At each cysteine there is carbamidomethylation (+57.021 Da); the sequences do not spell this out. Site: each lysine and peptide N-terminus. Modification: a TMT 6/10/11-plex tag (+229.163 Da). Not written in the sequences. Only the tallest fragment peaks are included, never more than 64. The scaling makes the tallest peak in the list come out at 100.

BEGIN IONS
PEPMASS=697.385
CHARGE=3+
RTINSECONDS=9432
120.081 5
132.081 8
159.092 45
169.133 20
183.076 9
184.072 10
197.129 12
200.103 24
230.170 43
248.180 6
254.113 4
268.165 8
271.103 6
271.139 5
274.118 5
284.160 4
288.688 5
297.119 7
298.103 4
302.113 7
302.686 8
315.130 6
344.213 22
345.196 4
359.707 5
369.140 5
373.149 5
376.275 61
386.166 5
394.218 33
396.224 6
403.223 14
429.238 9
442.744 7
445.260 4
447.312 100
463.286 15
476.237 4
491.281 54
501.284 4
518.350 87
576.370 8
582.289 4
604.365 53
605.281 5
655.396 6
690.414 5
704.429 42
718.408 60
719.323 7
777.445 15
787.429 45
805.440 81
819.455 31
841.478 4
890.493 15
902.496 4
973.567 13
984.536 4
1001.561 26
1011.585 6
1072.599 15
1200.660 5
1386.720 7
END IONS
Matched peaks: 120.081: immonium F, 159.092: immonium W, 169.133: internal-PV-CO, 197.129: internal-PV, 200.103: internal-AQ, 230.170: whole tag, 268.165: internal-PVA, 271.139: internal-AQA, 274.118: internal-DW-CO, 284.160: internal-SPV, 302.113: internal-DW, 315.130: internal-QAD, 344.213: b_1, 373.149: internal-ADW, 376.275: y_1, 386.166: internal-AQAD, 396.224: internal-PVAQ, 447.312: y_2, 463.286: a_2, 491.281: b_2, 518.350: y_3, 576.370: a_3, 582.289: internal-PVAQAD, 604.365: b_3, 690.414: a_4, 704.429: y_4, 718.408: b_4, 777.445: a_5, 787.429: b_5-H2O, 805.440: b_5, 819.455: y_5, 890.493: y_6, 902.496: b_6, 973.567: a_7, 984.536: b_7-NH3, 1001.561: b_7, 1072.599: b_8, 1200.660: b_9, 1386.720: b_11
Likeliest peptide: NFINSPVAQADWAAK
Certainty: very strong
Next best: none found
Modified residues: only the fixed ones; Calculated mass: 2089.1362 Da; Intensity explained: 84%; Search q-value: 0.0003

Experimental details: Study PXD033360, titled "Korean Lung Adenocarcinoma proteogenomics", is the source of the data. The sample derives from Homo sapiens. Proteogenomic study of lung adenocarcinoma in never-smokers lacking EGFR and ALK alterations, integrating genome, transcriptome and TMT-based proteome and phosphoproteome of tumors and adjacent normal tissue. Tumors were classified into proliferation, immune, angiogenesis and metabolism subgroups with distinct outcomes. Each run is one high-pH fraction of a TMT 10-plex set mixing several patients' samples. Conditions of this sample: material: lung tissue; clinical group: never-smoker lung adenocarcinoma without EGFR or ALK alteration; extract: tryptic peptides, high-pH reversed-phase fraction, global proteome; fraction: 12. enzyme=trypsin. The mass spectrometer used was Q Exactive, with HCD as the fragmentation method.